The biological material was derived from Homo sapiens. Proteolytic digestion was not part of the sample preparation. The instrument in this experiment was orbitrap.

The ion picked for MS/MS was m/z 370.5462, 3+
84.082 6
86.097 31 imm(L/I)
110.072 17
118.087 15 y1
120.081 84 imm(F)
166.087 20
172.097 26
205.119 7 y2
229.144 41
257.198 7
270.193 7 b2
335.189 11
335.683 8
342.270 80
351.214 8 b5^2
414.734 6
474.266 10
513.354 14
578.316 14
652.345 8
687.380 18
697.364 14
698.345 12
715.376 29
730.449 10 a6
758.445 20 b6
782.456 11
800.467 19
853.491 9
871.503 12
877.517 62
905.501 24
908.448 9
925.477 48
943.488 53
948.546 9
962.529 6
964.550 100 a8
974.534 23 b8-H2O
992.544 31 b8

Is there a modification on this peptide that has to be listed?
No modifications to list.

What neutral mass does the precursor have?
1108.617 Da [(m/z − 1.00728) × 3].

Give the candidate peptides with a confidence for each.
RLFQRGFSV
Reliability: high, 99%

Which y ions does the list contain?
y1 and y2.

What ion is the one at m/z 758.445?
m/z 758.445 is labelled b6, which refers to the first 6 residues (RLFQRG), charge 1+.

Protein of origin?
BTB/POZ domain-containing protein KCTD15 (KCTD15, Q96SI1), residues 235 to 243.